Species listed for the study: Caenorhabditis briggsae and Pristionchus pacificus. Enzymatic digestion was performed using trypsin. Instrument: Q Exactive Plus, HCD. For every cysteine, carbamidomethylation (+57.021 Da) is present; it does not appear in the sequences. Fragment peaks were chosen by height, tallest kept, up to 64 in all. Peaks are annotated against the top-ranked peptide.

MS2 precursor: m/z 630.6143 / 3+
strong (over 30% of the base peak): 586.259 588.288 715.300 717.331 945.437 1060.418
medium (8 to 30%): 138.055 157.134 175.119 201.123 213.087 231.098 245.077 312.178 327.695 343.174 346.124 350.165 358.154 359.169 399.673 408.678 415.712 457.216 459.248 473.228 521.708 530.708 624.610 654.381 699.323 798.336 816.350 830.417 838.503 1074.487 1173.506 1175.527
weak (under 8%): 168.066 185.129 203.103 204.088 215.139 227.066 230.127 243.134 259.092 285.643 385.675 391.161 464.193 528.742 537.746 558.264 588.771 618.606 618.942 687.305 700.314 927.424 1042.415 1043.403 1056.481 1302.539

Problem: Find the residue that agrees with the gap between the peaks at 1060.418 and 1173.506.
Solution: A difference of 113.088 is observed; it matches leucine or isoleucine (L/I), residue mass 113.084.

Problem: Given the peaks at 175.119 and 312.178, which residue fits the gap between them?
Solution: gap=137.059; residue=histidine (H); residue mass=137.059

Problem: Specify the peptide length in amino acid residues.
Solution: Number of residues: 15.

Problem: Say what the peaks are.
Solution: y1 +R = 175.119, y2 +H = 312.178, y3 +F = 459.248, y3++ = 230.127, y4 +E = 588.288, y5 +E = 717.331, y5++ = 359.169, y6 +I = 830.417, y6++ = 415.712, y7 +D = 945.437, y7++ = 473.228, y8 +E = 1074.487, y8++ = 537.746, y9 +T = 1175.527, b3 +RAD = 343.174, b4 +N = 457.216, b5 +E = 586.259, b6 +E = 715.300, b6++ = 358.154, b7 +T = 816.350, b7++ = 408.678, b9 +ED = 1060.418, b9++ = 530.708, b10 +I = 1173.506, b11 +E = 1302.539, y4-H2O++ = 285.643, y5-H2O = 699.323, y5-H2O++ = 350.165, y7-H2O = 927.424, y8-H2O = 1056.481, y8-H2O++ = 528.742, b7-H2O = 798.336, b7-H2O++ = 399.673, b8-H2O++ = 464.193, b9-H2O = 1042.415, b9-H2O++ = 521.708, a5 = 558.264, a6 = 687.305, parent-H2O+++ = 624.610, int. ET-CO = 203.103, int. ET-H2O = 213.087, int. IE-CO = 215.139, int. ED-H2O = 227.066, int. ET = 231.098, int. IE = 243.134, int. ED = 245.077, int. EE = 259.092, int. TED = 346.124

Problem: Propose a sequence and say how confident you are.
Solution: RADNEETEDIEEFHR (99%)

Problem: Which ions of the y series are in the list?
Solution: y1, y2, y3, y4, y5, y6, y7, y8 and y9.

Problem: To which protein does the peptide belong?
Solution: Vit-6 (WBGene00278499, A0A2A6BXK3, Pristionchus pacificus), residues 1554 to 1568 (shared; other genes: 1).